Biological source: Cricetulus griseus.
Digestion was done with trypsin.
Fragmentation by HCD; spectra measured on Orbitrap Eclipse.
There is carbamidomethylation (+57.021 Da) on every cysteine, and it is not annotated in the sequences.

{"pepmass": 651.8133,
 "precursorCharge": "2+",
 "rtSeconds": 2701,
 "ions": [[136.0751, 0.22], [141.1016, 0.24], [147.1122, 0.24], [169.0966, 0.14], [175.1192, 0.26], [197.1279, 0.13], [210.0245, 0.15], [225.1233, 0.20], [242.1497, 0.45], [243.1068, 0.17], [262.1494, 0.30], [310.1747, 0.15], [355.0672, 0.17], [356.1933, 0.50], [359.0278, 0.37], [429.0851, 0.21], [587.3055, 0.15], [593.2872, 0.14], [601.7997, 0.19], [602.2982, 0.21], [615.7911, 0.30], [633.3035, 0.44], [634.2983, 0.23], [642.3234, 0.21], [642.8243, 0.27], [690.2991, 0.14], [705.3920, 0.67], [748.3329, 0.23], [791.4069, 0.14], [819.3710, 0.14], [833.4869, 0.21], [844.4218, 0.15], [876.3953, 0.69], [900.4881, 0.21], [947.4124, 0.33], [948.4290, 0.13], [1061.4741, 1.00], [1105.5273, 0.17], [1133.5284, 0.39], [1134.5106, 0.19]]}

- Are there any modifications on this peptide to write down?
  Negative.

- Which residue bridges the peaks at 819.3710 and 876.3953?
  Peak-to-peak difference 57.0243; matches glycine (G), residue mass 57.0215.

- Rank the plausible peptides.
  1. LQNAGADWSNAR, almost certain, 99%

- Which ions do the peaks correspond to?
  [(175.1192, "y1"), (225.1233, "b2-NH3"), (242.1497, "b2"), (243.1068, "internal NAG"), (356.1933, "b3"), (633.3035, "y5"), (748.3329, "y6"), (819.3710, "y7"), (876.3953, "y8"), (1061.4741, "y10")]

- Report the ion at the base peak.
  The peak at m/z 1061.4741 belongs to y10, i.e. the last 10 residues (NAGADWSNAR), charge 1+.

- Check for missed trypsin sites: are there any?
  Zero.

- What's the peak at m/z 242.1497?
  The identity of the m/z 242.1497 peak is b2: the first 2 residues (LQ), charge 1+.

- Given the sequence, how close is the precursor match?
  With a calculated m/z of 651.8129, the error comes to +0.6 ppm.